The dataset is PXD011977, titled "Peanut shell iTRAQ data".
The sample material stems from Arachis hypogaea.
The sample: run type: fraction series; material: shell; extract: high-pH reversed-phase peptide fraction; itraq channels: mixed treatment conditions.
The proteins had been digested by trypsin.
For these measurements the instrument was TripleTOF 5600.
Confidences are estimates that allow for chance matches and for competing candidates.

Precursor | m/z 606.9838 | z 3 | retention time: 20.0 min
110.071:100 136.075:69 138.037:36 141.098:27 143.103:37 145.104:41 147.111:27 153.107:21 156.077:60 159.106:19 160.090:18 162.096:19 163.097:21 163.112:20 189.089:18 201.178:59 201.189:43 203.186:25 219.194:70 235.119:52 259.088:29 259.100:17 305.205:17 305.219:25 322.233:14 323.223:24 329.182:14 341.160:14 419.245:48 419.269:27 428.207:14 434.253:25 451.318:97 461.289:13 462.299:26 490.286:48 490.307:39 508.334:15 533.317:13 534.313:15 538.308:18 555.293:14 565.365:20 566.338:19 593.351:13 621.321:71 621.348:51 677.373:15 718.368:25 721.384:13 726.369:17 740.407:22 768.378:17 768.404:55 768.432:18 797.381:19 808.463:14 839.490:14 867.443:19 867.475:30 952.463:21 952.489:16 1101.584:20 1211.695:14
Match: (+304.21)-NAMFVPHYTLNAH (secure, 99%)
PTMs: an iTRAQ 8-plex tag on the N-terminus
Elemental formula: C76[13C]7H123N22[15N]O21S
Error: +5.8 ppm
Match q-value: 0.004
Explained peaks: imm. H (110.07); imm. Y (136.08); y1 (156.08); internal-TLN (329.18); y3 (341.16); y7++ (428.21); a2 (462.30); b2 (490.29); y5 (555.29); b3 (621.32); a4 (740.41); b4 (768.40); b5 (867.48); y8 (952.46); b7 (1101.58)